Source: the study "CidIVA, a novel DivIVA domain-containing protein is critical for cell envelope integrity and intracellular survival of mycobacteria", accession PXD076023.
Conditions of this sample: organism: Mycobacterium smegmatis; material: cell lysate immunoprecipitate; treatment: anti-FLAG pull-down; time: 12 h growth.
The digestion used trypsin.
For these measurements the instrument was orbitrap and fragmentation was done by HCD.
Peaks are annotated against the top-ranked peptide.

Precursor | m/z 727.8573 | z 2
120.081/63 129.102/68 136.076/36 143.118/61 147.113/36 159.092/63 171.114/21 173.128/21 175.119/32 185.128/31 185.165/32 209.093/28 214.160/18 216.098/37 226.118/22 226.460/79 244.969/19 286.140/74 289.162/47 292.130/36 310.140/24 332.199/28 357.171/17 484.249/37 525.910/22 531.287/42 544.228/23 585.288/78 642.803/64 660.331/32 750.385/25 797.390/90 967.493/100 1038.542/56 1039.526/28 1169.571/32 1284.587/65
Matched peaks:
175.119: y1
289.162: y2
531.287: y4
660.331: y5
797.390: y6
967.493: y8
484.249: y8++
1169.571: y10
585.288: y10++
1284.587: y11
642.803: y11++
171.114: b2
286.140: b3
143.118: a2
Putative peptide: AVDMAGLHELENR
ID confidence: very strong, 99%
Mods: none | Explained intensity: 49% | Bond coverage: 8 of 12 | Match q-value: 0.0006 | Measured neutral mass: 1453.700 Da | Residues the ladder does not order: A1-V2, M4-A5, G6-L7, L10-E11